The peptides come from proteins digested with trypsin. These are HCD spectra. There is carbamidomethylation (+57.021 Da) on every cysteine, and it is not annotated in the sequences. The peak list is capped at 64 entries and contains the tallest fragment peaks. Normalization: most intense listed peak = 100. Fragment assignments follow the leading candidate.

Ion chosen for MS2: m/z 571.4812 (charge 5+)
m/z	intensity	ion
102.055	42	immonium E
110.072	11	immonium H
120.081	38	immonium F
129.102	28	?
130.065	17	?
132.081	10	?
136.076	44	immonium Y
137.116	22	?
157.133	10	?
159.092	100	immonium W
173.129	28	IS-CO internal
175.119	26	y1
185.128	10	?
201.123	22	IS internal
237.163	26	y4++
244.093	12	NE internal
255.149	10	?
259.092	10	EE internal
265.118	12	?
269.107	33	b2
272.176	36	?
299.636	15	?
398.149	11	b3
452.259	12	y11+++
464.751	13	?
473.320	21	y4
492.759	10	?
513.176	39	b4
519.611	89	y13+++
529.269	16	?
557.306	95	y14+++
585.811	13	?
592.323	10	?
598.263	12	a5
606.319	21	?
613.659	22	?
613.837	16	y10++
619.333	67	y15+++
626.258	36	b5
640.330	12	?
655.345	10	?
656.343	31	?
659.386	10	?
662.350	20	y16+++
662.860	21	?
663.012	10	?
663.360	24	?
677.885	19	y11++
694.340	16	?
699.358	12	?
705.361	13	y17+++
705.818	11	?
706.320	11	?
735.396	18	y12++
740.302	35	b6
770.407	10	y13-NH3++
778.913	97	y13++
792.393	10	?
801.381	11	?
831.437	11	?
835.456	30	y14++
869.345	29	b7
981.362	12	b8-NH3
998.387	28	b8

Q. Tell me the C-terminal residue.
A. R, arginine.

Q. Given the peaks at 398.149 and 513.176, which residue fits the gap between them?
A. Peak-to-peak difference 115.027; matches aspartate (D), residue mass 115.027.

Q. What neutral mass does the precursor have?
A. Neutral mass: 2852.370 Da; formula: (m/z − 1.00728) × 5.

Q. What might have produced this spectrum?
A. MHEDINEEWISDKTRFAYDGLKR - 0.99

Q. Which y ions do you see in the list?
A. y1, y4, y10, y11, y12, y13, y14, y15, y16 and y17.